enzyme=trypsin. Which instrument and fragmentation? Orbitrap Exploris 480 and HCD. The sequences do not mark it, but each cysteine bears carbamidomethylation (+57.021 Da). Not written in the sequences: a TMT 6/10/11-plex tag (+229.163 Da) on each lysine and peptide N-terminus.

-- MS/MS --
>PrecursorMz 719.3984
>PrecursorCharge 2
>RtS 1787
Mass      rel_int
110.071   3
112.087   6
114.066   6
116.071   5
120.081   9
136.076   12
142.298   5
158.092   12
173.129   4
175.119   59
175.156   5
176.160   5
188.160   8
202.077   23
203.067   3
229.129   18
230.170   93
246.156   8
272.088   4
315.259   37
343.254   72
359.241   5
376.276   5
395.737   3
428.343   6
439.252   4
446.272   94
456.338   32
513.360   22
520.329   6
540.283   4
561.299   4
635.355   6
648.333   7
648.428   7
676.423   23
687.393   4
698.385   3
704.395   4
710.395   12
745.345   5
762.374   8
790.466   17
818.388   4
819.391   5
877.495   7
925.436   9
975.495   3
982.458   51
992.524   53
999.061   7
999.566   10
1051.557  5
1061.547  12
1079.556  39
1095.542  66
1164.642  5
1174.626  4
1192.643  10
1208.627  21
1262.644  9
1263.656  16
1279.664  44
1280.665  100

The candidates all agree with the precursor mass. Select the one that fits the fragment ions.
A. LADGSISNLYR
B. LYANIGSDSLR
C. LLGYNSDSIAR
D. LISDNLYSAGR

C
Matched b and y ions per candidate: 4 for A, 4 for B, 19 for C and 6 for D.

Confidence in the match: confident, 99%
Peak assignments: 112.087 [immonium R-NH3], 136.076 [immonium Y], 158.092 [y1-NH3], 175.119 [y1], 203.067 [internal-SD], 229.129 [y2-NH3], 230.170 [intact tag], 246.156 [y2], 315.259 [a1], 343.254 [b1], 359.241 [y3], 428.343 [a2], 446.272 [y4], 456.338 [b2], 513.360 [b3], 561.299 [y5], 648.333 [y6], 648.428 [a4], 676.423 [b4], 710.395 [p-H2O²⁺], 745.345 [y7-NH3], 762.374 [y7], 790.466 [b5], 877.495 [b6], 925.436 [y8], 975.495 [b7-NH3], 982.458 [y9], 992.524 [b7], 1051.557 [a8], 1061.547 [b8-H2O], 1079.556 [b8], 1095.542 [y10], 1164.642 [a9], 1174.626 [b9-H2O], 1192.643 [b9]